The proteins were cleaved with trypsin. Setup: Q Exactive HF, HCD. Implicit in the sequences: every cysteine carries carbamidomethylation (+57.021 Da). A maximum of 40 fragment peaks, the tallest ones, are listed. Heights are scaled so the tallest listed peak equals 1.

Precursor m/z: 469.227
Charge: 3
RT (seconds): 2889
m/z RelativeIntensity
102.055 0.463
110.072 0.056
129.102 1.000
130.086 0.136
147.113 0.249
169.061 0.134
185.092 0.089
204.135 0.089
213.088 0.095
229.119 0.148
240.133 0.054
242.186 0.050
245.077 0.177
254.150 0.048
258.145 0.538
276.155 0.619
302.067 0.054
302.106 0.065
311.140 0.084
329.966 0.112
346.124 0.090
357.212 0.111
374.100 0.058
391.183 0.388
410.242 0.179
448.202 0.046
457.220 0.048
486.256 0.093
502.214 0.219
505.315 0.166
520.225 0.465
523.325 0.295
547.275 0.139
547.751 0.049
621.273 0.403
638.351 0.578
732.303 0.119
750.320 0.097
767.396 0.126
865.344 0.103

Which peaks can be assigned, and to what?
147.113 = y1 +K, 276.155 = y2 +E, 391.183 = y3 +D, 520.225 = y4 +E, 621.273 = y5 +T, 311.140 = y5++, 750.320 = y6 +E, 865.344 = y7 +D, 129.102 = y1-H2O, 130.086 = y1-NH3, 258.145 = y2-H2O, 502.214 = y4-H2O, 732.303 = y6-H2O, 169.061 = b2-H2O, 410.242 = b4-H2O, 523.325 = b5-H2O, 638.351 = b6-H2O, 767.396 = b7-H2O, 102.055 = a1, 229.119 = int. LD, 242.186 = int. LK, 245.077 = int. DE, 346.124 = int. DET, 357.212 = int. KLD, 486.256 = int. KLDE

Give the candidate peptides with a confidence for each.
EGLKLDETEDEK, firm

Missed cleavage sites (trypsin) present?
The enzyme failed to cut after K4, giving a count of 1.